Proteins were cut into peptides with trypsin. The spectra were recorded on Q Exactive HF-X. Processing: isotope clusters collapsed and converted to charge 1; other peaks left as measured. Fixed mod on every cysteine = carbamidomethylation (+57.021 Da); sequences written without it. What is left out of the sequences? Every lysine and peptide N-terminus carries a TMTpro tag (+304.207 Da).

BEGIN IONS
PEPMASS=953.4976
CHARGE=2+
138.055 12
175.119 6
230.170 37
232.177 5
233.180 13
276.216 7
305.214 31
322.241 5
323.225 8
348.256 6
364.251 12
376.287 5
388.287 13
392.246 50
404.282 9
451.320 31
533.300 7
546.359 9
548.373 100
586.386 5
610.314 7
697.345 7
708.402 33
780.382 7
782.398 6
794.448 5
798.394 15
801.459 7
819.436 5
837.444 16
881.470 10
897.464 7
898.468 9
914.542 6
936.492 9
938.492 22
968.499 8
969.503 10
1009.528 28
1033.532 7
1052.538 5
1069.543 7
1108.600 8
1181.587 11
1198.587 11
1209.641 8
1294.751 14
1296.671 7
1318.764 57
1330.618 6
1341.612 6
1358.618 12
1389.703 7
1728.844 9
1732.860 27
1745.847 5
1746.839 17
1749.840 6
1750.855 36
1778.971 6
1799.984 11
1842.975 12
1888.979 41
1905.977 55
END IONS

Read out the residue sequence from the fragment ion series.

Converting the precursor at m/z 953.4976 (2+) to neutral mass gives 1904.981 Da.

y ions read from the C-terminal end; the starting point is water plus a proton (19.018):
y1 451.320: +432.302 = K(+304.21)
y2 548.373: +97.053 = P
y3 708.402: +160.029 = C(+57.02)
y4 837.444: +129.042 = E
y5 938.492: +101.048 = T
y6 1009.528: +71.036 = A
y7 1108.600: +99.072 = V
y8 1209.641: +101.041 = T
y9 1296.671: +87.030 = S
Interval from the last y ion to the full peptide (MH+): 609.32 = a gap of unknown composition

Reading the b ions from the N-terminus, with a proton (1.007) as the start:
b1 392.246: +391.239 = S with the terminal +304.21
b ion 610.314: +218.068 = a mass that would fit A + M(+15.99), or M + S
b ion 697.345: +87.031 = S
b ion 798.394: +101.049 = T
b ion 897.464: +99.070 = V
b ion 968.499: +71.035 = A
b ion 1069.543: +101.044 = T
b ion 1198.587: +129.044 = E
b ion 1358.618: +160.031 = C(+57.02)
(MH+ - H2O) less the final b ion: 529.36 = a mass that would fit K(+304.21) + P

So far the sequence reads S<218.068>STVATECPK, with masses in place of the unread parts.

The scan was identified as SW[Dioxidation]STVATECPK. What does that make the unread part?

218.068: W[Dioxidation], 218.069 by calculation
The peptide's calculated mass is 1904.980 Da.

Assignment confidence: 90%
Peak assignments: 451.320 y1, 548.373 y2, 708.402 y3, 837.444 y4, 938.492 y5, 1009.528 y6, 1108.600 y7, 1209.641 y8, 1296.671 y9, 392.246 b1, 610.314 b2, 697.345 b3, 798.394 b4, 897.464 b5, 968.499 b6, 1069.543 b7, 1198.587 b8, 1358.618 b9, 819.436 y4-18, 780.382 b4-18, 364.251 a1, 1330.618 a9, 1905.977 parent, 305.214 tag ion